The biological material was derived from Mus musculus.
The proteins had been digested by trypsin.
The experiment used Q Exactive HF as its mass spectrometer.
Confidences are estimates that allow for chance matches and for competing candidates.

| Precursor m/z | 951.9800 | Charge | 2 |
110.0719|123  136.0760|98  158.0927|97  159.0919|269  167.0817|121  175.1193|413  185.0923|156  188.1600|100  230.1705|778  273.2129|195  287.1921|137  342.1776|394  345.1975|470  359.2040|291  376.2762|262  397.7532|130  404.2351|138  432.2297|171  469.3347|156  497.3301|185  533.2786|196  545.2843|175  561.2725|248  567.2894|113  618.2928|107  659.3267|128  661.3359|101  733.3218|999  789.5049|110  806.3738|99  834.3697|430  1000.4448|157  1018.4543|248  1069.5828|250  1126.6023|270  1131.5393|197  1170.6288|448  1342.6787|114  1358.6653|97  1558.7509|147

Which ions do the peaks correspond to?
175.1193 → y1+
359.2040 → y3+
545.2843 → y4+
659.3267 → y5+
1069.5828 → y9+
1170.6288 → y10+
1342.6787 → y12+
1558.7509 → y14+
345.1975 → b1+
432.2297 → b2+
561.2725 → b3+
618.2928 → b4+
733.3218 → b5+
834.3697 → b6+
1018.4543 → b8+
1131.5393 → b9+
1358.6653 → b11+
158.0927 → y1-NH3+
342.1776 → y3-NH3+
1000.4448 → b8-H2O+
404.2351 → a2+
533.2786 → a3+
806.3738 → a6+
167.0817 → internal PS-H2O
185.0923 → internal PS
159.0919 → immonium W
230.1705 → tag ion

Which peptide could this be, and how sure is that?
[+229.1629]-DSEGDTPSLINWPSR, 0.99